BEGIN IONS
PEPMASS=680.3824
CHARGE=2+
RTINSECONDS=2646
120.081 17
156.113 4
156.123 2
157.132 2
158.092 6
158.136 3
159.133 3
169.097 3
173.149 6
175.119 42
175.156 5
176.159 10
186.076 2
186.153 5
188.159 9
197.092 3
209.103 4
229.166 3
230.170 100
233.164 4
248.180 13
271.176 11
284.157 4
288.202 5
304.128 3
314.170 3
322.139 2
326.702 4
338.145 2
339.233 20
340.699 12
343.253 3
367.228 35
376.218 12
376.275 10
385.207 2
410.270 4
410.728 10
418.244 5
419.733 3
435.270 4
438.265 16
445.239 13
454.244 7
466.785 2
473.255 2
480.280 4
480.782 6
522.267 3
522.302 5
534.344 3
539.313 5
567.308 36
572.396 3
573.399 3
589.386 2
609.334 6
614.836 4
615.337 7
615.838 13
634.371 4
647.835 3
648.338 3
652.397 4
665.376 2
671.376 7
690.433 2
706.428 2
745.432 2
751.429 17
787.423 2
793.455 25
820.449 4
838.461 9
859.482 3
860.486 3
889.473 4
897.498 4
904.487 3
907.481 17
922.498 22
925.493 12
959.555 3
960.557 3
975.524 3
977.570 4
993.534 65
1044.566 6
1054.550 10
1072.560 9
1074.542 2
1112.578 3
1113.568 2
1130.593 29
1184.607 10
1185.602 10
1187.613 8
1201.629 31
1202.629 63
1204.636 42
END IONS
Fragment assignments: {"230.170": "whole tag", "993.534": "y9", "175.119": "y1", "567.308": "b3", "367.228": "b1", "793.455": "y7", "922.498": "y8", "339.233": "a1", "751.429": "b5", "907.481": "b7-18", "120.081": "F immonium", "438.265": "b2", "376.218": "b5(2+)", "925.493": "b7", "271.176": "y2-17", "1054.550": "b8-18", "410.728": "b6-18(2+)", "838.461": "b6", "1072.560": "b8", "671.376": "p-18(2+)", "454.244": "b7-18(2+)", "158.092": "y1-17", "1044.566": "a8", "609.334": "y5", "418.244": "y3-17", "539.313": "a3", "288.202": "y2", "522.302": "y4", "820.449": "b6-18", "435.270": "y3", "410.270": "a2", "897.498": "a7", "975.524": "y9-18", "314.170": "int AEI", "304.128": "int SSF-18", "904.487": "y8-18", "419.733": "b6(2+)", "322.139": "int SSF", "385.207": "int AEIA"}
Sequences that fit:
1) (+229.16)-HAEIASSFIR [99%]
Modified residues: a TMT 6/10/11-plex tag on the N-terminus | Calculated monoisotopic mass: 1358.7509 Da | Error: -0.5 ppm | Backbone bonds with an ion: 8 of 9 | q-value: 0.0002 | Order not fixed by the main ion series: I4-A5

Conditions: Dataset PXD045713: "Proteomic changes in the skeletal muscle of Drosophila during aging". The origin of the sample is Drosophila melanogaster. Sample details: run type: fraction series; strain: w1118; material: thorax (skeletal muscle), male; mixed conditions: age 1 week and 8 weeks; fraction: 5. Digestion was done with trypsin. Fragment spectra were generated by HCD and measured on Orbitrap Fusion.